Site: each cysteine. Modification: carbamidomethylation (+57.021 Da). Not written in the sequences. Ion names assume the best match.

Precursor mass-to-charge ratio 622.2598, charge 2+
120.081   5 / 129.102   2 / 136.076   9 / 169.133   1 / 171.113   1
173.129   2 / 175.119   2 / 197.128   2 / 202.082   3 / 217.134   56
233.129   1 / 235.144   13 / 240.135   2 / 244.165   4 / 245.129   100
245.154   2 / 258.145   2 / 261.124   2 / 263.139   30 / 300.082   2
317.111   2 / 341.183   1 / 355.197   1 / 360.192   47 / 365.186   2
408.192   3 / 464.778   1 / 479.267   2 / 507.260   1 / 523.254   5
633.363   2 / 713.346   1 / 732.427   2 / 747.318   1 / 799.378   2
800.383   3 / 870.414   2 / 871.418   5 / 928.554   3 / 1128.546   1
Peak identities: 120.081 -> immonium F | 136.076 -> immonium Y | 175.119 -> y1+ | 747.318 -> y5+
Rank 1: YGFEYDYMR
ID confidence: high
Formula: C58H74N12O17S
Calculated monoisotopic mass: 1242.5016 Da
Matched intensity: 5%
Bond coverage: 2 of 8
Protein match: Splicing factor (LUC7, A0ABP0E209)
Precursor neutral mass: 1242.505 Da
Residues whose order the peaks leave open: Y1-E4, Y5-M8

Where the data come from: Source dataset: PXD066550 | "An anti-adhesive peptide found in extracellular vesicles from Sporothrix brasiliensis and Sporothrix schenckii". The sample material stems from Sporothrix sp. Proteins were subjected to digestion with trypsin. The instrument was Orbitrap Exploris 480, and the fragmentation method was HCD.